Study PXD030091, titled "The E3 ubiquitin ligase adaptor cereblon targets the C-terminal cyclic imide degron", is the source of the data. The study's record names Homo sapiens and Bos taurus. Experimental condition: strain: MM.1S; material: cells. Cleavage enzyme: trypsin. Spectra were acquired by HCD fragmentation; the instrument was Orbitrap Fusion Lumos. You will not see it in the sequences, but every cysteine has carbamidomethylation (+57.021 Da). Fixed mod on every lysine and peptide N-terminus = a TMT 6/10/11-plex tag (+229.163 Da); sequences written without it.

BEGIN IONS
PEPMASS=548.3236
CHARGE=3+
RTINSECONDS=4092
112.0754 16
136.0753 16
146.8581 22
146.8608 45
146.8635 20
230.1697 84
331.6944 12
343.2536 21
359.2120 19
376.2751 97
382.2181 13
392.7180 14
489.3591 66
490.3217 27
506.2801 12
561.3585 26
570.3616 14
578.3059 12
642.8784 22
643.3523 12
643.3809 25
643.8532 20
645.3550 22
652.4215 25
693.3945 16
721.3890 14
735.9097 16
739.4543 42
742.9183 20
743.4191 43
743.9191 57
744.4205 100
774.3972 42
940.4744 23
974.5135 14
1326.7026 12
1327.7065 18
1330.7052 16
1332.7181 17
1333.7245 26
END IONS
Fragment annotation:
m/z 376.2751: y1
m/z 489.3591: y2
m/z 652.4215: y3
m/z 739.4543: y4
m/z 642.8784: y8++
m/z 359.2120: b1
m/z 506.2801: b2
m/z 331.6944: b3++
m/z 645.3550: b3-NH3
m/z 774.3972: b4-NH3
m/z 974.5135: b6-NH3
m/z 136.0753: Y immonium
m/z 230.1697: cleaved tag
m/z 643.3809: y8++ isotope
Candidate: EFREISYLK 0.99
Mods: only the fixed ones | Elemental formula: C71[13C]8H125N15[15N]2O20 | Monoisotopic mass: 1641.9496 Da | Matched intensity: 44% | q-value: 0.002 | Protein match: Poly [ADP-ribose] polymerase 1 (PARP1, P09874) | Position in protein: 338-346 | Protein's organism: Homo sapiens | Residues whose order the peaks leave open: E4-I5